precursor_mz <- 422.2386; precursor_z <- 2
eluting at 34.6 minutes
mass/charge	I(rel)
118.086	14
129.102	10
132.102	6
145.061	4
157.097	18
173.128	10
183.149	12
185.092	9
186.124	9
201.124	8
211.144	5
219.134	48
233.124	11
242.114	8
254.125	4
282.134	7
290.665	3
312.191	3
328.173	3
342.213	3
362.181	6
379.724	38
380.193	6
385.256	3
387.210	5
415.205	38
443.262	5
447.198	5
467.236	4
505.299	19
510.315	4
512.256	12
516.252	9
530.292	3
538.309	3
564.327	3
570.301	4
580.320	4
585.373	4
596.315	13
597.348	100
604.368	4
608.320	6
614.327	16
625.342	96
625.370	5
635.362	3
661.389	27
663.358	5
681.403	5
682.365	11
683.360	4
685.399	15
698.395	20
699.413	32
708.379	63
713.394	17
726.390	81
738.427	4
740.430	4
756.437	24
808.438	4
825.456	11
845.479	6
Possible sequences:
#1 SGNRPLTV (0.99)
Mods: none
Elemental formula: C35H62N12O12
Calculated mass: 842.4610 Da
Mass error: +1.9 ppm
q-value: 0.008
Precursor neutral mass: 842.463 Da
Order not fixed by the main ion series: none
Annotation: y1 118.086; b2 145.061; internal-PL-CO 183.149; y2-H2O 201.124; internal-PL 211.144; y2 219.134; internal-PLT 312.191; internal-GNR 328.173; a4 387.210; b4 415.205; b5 512.256; y5 585.373; a6 597.348; b6-NH3 608.320; b6 625.342; y6-H2O 681.403; a7 698.395; y6 699.413; b7-H2O 708.379; b7 726.390; y7-H2O 738.427; y7 756.437

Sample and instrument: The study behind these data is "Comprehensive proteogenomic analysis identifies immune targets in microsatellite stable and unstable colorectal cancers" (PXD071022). The sample under study is from Homo sapiens. Digestion: none; peptides measured without protease treatment. Instrument used: Orbitrap Ascend.